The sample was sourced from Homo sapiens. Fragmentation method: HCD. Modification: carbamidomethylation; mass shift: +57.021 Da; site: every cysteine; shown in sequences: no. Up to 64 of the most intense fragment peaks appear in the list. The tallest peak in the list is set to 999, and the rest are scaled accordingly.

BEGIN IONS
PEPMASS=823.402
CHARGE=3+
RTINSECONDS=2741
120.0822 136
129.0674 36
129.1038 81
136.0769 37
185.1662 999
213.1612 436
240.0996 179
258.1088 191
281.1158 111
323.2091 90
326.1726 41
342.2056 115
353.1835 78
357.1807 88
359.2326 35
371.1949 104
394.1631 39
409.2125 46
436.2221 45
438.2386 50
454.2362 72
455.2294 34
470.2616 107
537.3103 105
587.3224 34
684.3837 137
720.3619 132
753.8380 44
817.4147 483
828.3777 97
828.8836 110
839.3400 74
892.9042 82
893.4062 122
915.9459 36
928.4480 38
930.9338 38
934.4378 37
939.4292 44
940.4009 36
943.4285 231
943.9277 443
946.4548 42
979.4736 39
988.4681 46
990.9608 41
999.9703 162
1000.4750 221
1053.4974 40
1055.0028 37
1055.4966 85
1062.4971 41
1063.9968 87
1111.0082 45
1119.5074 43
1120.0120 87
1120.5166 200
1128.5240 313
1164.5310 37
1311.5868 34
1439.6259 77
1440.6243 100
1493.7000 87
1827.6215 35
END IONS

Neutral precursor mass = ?
Neutral mass: 2467.184 Da; formula: (m/z − 1.00728) × 3.

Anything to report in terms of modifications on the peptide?
No, there is none to report.

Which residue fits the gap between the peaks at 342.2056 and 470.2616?
Spacing 128.0560 -> glutamine (Q), residue mass 128.0586.

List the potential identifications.
LVEQLTEYSTDKDEPPKDVFD, 99%

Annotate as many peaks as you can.
a2	185.1662
y7	817.4147
y16++ M+1	943.9277
b2	213.1612
y19++	1128.5240
y16++	943.4285
y17++ M+1	1000.4750
y19-NH3++ M+1	1120.5166
internal EQ	258.1088
internal EQ-H2O	240.0996
y17++	999.9703
immonium F	120.0822
y6	720.3619
y15++ M+1	893.4062
b3	342.2056
y2	281.1158
y14++ M+1	828.8836
b4	470.2616
internal PPKDV	537.3103
internal EQL	371.1949
y14++	828.3777
internal PPK	323.2091
internal VEQ	357.1807
y19-NH3++	1120.0120
y18++	1063.9968
y18-NH3++	1055.4966
y15++	892.9042
internal EQL-H2O	353.1835
internal PPKD	438.2386
y7++	409.2125
y19-H2O++	1119.5074
y8	946.4548
y17-H2O++	990.9608
internal TEY	394.1631
y8-H2O	928.4480
immonium Y	136.0769
y18-H2O++	1055.0028
internal PKDVF	587.3224